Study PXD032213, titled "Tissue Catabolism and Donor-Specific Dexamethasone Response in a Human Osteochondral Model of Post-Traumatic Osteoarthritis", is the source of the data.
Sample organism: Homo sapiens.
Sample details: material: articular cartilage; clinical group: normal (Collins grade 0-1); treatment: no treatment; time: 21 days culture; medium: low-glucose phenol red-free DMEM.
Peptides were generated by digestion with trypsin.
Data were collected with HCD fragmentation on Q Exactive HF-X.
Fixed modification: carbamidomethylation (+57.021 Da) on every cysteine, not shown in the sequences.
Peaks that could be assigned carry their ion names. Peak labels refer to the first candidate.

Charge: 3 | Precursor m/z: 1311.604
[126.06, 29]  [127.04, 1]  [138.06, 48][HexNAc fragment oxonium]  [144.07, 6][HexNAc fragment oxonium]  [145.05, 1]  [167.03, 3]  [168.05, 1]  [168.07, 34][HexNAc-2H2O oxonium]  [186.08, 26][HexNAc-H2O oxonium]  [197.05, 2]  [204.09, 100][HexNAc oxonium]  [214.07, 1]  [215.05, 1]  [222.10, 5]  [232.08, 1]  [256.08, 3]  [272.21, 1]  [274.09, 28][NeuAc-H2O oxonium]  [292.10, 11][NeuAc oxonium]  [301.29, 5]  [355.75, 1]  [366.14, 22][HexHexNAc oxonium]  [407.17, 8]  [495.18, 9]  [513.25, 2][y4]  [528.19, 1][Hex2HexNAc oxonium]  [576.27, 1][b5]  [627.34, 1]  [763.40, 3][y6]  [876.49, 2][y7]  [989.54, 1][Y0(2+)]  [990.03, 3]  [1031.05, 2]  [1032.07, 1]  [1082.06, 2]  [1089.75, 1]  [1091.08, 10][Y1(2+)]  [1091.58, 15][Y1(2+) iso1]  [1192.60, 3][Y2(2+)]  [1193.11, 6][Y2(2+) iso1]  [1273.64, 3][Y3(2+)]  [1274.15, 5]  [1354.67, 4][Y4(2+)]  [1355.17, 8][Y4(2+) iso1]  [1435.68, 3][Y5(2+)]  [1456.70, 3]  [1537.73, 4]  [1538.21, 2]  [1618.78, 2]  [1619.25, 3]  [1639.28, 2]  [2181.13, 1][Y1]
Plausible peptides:
- NSFNISNLLVLHLSHNR, glycosylated (about 1955 Da of glycan, composition uncertain) (prob. 90%)